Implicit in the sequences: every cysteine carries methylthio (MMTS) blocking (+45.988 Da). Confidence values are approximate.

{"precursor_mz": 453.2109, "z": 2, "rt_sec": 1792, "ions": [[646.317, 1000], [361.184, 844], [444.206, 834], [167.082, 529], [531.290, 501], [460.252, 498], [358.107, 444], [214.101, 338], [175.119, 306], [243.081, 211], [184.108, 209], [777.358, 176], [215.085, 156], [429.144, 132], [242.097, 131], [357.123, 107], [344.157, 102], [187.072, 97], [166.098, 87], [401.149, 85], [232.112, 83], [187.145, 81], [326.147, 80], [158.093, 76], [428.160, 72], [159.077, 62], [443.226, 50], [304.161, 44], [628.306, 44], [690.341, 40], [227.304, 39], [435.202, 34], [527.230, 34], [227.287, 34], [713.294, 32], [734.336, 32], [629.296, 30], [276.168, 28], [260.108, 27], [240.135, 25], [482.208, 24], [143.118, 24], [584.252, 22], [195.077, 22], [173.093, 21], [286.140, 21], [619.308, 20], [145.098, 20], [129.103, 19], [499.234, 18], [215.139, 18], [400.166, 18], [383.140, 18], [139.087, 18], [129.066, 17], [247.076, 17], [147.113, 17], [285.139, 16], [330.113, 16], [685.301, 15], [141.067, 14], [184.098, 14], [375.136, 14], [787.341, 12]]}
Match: QMDAVGER
Conf.: 99%
Other contenders: none
Mods: none
Molecular formula: C35H60N12O14S
Error: -0.0 ppm
Bond coverage: 7 of 7
Stretches of unproven order: none
Peaks accounted for: 158.093 = y1-NH3; 159.077 = int. DA-CO; 175.119 = y1; 187.072 = int. DA; 232.112 = a2; 242.097 = b2-H2O; 243.081 = b2-NH3; 247.076 = int. MD; 260.108 = b2; 286.140 = int. DAV; 304.161 = y2; 344.157 = y3-NH3; 357.123 = b3-H2O; 358.107 = b3-NH3; 361.184 = y3; 375.136 = b3; 428.160 = b4-H2O; 429.144 = b4-NH3; 443.226 = y4-NH3; 444.206 = parent-H2O++; 460.252 = y4; 527.230 = b5-H2O; 531.290 = y5; 584.252 = b6-H2O; 628.306 = y6-H2O; 629.296 = y6-NH3; 646.317 = y6; 713.294 = b7-H2O; 777.358 = y7

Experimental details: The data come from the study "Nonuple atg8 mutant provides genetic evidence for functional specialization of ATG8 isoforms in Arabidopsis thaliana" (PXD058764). The biological material was derived from Arabidopsis thaliana. Sample details: strain: Col-0; material: seedlings, 7-day-old; extract: streptavidin pull-down of biotinylated proteins, on-bead trypsin digest. Protease for the digest: trypsin. Precursors were fragmented using HCD; instrument: Orbitrap Exploris 480.